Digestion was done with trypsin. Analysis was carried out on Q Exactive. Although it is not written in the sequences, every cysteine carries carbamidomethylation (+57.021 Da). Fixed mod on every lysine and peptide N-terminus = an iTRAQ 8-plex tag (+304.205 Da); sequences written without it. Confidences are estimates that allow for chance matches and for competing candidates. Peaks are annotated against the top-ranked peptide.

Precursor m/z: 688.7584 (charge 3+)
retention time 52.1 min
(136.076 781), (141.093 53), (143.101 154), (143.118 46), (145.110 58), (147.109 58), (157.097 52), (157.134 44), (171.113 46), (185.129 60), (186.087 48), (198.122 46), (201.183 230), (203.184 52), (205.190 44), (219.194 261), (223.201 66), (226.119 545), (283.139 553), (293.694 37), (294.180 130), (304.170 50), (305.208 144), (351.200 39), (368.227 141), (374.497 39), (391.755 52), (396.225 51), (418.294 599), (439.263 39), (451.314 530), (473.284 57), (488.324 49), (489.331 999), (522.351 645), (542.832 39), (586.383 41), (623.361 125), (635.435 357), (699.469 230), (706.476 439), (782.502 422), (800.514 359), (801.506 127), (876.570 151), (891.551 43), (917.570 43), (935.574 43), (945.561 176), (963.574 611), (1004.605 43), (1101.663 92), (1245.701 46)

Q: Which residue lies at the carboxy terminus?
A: K (lysine).

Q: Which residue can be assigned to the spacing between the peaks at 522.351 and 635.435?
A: Gap: 113.084 | Match: leucine or isoleucine (L/I) | Residue mass: 113.084

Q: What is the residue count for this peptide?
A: Length: 14 residues.

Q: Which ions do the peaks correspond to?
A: y1 +K 451.314, y2 +A 522.351, y3 +L 635.435, y4 +A 706.476, y6 +GL 876.570, b1 +L 418.294, b2 +A 489.331, b3 +P 586.383, b4 +I 699.469, b5 +T 800.514, b6 +Y 963.574, b9 +PQG 1245.701, y8-NH3 2+ 542.832, b5-H2O 782.502, b6-H2O 945.561, a6 935.574, internal GL-CO 143.118, internal LA-CO 157.134, internal GL 171.113, internal LA 185.129, internal QG 186.087, internal PQ-CO 198.122, internal PQ 226.119, internal PQG 283.139, Imm-Y 136.076

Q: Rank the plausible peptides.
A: {"LAPITYPQGLALAK": "very strong"}

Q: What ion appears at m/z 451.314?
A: The peak at m/z 451.314 comes from y1, that is, the last residue (K), charge 1+.

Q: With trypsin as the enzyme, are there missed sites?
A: It has none.

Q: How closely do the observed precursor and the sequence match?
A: With a calculated m/z of 688.7608, the error comes to -3.4 ppm.